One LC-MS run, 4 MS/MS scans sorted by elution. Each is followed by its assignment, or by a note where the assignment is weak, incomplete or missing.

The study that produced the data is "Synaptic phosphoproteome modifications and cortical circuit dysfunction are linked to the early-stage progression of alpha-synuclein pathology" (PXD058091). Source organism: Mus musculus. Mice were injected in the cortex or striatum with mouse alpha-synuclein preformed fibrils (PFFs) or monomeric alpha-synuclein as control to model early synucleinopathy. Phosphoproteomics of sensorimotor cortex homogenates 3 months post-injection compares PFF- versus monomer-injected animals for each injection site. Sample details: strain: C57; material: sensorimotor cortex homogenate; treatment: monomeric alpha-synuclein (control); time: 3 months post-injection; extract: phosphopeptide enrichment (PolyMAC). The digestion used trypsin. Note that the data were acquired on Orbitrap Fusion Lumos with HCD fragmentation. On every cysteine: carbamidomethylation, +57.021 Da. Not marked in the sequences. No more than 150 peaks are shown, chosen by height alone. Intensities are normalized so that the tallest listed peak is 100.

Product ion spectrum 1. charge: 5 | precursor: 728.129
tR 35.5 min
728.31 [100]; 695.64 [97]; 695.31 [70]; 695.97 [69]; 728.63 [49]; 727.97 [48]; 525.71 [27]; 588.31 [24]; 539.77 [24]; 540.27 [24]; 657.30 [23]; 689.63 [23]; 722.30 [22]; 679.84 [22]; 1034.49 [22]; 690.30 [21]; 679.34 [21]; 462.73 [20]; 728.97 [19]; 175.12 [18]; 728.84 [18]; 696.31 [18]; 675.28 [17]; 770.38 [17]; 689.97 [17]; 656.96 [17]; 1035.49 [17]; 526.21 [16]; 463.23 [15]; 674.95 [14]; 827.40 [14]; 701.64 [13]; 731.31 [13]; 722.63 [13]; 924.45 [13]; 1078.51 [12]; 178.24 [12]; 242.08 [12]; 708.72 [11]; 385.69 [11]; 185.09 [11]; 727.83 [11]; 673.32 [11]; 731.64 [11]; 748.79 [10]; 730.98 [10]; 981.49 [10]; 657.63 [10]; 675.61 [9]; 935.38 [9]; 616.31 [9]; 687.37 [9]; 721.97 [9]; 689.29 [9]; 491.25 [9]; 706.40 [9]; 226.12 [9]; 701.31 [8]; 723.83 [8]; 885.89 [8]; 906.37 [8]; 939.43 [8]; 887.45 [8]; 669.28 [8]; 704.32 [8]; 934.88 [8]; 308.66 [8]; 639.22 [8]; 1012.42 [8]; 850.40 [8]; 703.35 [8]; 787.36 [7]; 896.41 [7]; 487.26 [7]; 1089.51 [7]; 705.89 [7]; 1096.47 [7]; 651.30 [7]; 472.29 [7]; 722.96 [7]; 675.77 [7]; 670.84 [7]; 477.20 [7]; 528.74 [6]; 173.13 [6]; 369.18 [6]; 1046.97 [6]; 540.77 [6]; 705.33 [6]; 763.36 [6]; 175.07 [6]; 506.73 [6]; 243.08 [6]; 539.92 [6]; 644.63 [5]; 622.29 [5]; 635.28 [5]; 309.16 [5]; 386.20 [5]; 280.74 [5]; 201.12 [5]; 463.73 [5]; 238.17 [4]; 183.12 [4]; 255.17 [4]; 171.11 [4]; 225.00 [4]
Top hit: RDSDMAS(+79.97)HIQQPGGHGNPGPAPSPSPGPGPGPGASER, toss-up; or RDS(+79.97)DMASHIQQPGGHGNPGPAPSPSPGPGPGPGASER, long shot
Fragment annotation (best match): 175.12 (y1 +R) | 616.31 (y6) | 308.66 (y6^2+) | 673.32 (y7 +G) | 770.38 (y8 +P) | 385.69 (y8^2+) | 827.40 (y9 +G) | 924.45 (y10 +P) | 462.73 (y10^2+) | 981.49 (y11 +G) | 491.25 (y11^2+) | 1078.51 (y12 +P) | 539.77 (y12^2+) | 763.36 (y26^3+) | 934.88 (b17^2+) | 674.95 (b19^3+ +PG) | 730.98 (b21^3+ +PA) | 885.89 (b17-H3PO4^2+) | 1046.97 (b21-H3PO4^2+) | 226.12 (int(GPA)) | 309.16 (int(PGPG)) | 369.18 (int(PSPS)) | 463.23 (int(PGPGPG)) | 386.20 (y8^2+ 13C) | 540.27 (y12^2+ 13C) | 540.77 (y12^2+ 13C2) | 675.28 (b19^3+ 13C) | 675.61 (b19^3+ 13C2) | 731.31 (b21^3+ 13C) | 731.64 (b21^3+ 13C2) | 935.38 (b17^2+ 13C)

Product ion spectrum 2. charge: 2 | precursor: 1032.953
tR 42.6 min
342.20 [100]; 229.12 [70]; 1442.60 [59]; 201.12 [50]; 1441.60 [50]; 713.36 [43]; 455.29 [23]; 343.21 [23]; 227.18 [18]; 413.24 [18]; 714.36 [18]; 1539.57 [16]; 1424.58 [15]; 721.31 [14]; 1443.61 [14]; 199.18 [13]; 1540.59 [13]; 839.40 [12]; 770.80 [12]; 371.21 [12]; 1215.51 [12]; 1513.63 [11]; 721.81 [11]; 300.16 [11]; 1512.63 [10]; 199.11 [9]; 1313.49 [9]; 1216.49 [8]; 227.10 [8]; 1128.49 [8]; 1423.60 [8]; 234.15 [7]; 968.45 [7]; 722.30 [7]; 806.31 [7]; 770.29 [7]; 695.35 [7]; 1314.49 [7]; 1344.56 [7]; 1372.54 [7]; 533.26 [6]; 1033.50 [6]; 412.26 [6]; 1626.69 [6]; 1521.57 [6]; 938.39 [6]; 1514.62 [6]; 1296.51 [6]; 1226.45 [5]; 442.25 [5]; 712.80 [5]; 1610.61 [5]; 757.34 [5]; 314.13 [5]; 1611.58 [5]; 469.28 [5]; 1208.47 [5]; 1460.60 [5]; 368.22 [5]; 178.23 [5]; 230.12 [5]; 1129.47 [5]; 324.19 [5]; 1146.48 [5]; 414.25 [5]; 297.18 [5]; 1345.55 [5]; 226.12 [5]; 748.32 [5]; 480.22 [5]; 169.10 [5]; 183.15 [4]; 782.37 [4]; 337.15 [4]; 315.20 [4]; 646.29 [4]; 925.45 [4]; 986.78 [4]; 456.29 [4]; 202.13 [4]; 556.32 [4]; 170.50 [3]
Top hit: DIILAPESCEGS(+79.97)PSSAHSK, near certain
Fragment annotation: 234.15 (y2 +SK) | 371.21 (y3 +H) | 442.25 (y4 +A) | 713.36 (y7 +PSS) | 1226.45 (y11) | 1313.49 (y12 +S) | 1539.57 (y14 +PE) | 770.29 (y14^2+) | 1610.61 (y15 +A) | 229.12 (b2 +DI) | 342.20 (b3 +I) | 455.29 (b4 +L) | 695.35 (y7-H2O) | 782.37 (y8-H3PO4) | 839.40 (y9-H3PO4) | 968.45 (y10-H3PO4) | 1128.49 (y11-H3PO4) | 1215.51 (y12-H3PO4) | 1344.56 (y13-H3PO4) | 1441.60 (y14-H3PO4) | 1521.57 (y14-H2O) | 721.31 (y14-H3PO4^2+) | 1512.63 (y15-H3PO4) | 324.19 (b3-H2O) | 201.12 (a2) | 169.10 (int(AP)) | 199.11 (int(PE-CO)) | 199.18 (int(II-CO)) | 227.10 (int(PE)) | 227.18 (int(II)) | 314.13 (int(PES)) | 480.22 (int(PSSAH)) | 202.13 (a2 13C) | 230.12 (b2 13C) | 343.21 (b3 13C) | 456.29 (b4 13C) | 714.36 (y7 13C) | 721.81 (y14-H3PO4^2+ 13C) | 770.80 (y14^2+ 13C) | 1314.49 (y12 13C) | 1345.55 (y13-H3PO4 13C) | 1442.60 (y14-H3PO4 13C) | 1443.61 (y14-H3PO4 13C2) | 1513.63 (y15-H3PO4 13C) | 1514.62 (y15-H3PO4 13C2)

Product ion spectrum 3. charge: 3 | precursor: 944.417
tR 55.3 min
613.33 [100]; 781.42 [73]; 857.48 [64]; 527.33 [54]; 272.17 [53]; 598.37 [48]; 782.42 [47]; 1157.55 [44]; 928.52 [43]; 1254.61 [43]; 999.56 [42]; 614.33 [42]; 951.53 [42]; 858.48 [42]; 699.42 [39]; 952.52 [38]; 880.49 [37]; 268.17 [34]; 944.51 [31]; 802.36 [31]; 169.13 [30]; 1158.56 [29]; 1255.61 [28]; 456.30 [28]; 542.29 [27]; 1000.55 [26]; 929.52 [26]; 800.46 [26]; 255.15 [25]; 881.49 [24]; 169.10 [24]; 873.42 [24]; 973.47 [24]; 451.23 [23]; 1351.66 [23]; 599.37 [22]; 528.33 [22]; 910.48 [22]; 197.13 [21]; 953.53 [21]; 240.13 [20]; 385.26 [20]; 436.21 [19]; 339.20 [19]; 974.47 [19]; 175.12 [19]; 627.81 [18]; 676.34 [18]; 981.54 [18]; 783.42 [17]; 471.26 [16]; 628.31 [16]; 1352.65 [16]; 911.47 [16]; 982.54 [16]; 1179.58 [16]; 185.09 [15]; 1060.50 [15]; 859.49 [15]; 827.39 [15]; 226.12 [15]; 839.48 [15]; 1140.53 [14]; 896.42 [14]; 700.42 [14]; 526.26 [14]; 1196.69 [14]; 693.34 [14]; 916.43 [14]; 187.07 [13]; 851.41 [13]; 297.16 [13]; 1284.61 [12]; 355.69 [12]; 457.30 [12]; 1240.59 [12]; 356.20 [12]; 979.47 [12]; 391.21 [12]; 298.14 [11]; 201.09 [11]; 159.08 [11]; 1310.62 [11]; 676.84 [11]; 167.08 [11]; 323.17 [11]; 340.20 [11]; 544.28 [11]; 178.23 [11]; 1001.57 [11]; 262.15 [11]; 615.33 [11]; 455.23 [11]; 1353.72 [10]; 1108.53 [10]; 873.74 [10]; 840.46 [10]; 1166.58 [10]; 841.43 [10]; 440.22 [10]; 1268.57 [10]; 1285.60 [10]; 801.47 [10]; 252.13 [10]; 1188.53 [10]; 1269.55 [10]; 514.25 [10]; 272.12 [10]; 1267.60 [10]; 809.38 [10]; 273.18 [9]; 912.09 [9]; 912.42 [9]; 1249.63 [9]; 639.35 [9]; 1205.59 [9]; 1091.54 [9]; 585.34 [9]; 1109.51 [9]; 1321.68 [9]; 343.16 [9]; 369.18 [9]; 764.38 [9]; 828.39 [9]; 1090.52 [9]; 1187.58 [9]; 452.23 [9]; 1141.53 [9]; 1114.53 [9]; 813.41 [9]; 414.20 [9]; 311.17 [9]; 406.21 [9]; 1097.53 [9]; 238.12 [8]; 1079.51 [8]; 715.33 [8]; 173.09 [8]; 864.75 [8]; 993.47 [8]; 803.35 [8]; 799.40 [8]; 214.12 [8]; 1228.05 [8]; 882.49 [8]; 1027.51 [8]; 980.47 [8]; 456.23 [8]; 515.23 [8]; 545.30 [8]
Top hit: S(+79.97)RECSLSPKSTS(+79.97)PPPSPEVWAESR, toss-up; or SRECSLS(+79.97)PKSTS(+79.97)PPPSPEVWAESR, long shot; or S(+79.97)RECSLSPKST(+79.97)SPPPSPEVWAESR, long shot
Fragment annotation (best match): 175.12 (y1 +R) | 262.15 (y2 +S) | 973.47 (y8) | 1060.50 (y9 +S) | 1157.55 (y10 +P) | 1254.61 (y11 +P) | 627.81 (y11^2+) | 1351.66 (y12 +P) | 676.34 (y12^2+) | 1140.53 (y10-NH3) | 802.36 (b7-H3PO4) | 1027.51 (b9-H3PO4) | 514.25 (b9-H3PO4^2+) | 1114.53 (b10-H3PO4) | 628.31 (y11^2+ 13C) | 676.84 (y12^2+ 13C) | 803.35 (b7-H3PO4 13C) | 974.47 (y8 13C) | 1141.53 (y10-NH3 13C) | 1158.56 (y10 13C) | 1255.61 (y11 13C)

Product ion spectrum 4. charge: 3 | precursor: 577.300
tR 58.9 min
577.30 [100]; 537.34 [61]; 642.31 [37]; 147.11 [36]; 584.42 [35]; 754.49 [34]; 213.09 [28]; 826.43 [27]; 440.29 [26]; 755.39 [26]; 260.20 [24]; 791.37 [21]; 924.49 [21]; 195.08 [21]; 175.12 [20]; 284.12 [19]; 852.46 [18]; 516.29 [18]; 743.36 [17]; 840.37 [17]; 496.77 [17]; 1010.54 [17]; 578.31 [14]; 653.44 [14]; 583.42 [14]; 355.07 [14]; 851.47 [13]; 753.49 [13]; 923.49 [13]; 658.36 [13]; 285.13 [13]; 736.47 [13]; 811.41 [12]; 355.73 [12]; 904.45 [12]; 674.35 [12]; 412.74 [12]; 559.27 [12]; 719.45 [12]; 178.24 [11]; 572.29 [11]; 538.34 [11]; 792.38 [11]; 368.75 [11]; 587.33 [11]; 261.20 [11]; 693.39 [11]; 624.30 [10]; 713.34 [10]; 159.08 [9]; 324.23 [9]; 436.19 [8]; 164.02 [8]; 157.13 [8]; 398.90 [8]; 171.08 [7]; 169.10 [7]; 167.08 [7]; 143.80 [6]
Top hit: LPAGSSELALSS(+79.97)PPPVK, likely; or LPAGSSELALS(+79.97)SPPPVK, long shot
Fragment annotation (best match): 147.11 (y1 +K) | 440.29 (y4 +PPV) | 537.34 (y5 +P) | 791.37 (y7 +SS(+79.97)) | 904.45 (y8 +L) | 642.31 (b7) | 755.39 (b8 +L) | 826.43 (b9 +A) | 693.39 (y7-H3PO4) | 624.30 (b7-H2O) | 577.30 (parent^3+) | 538.34 (y5 13C)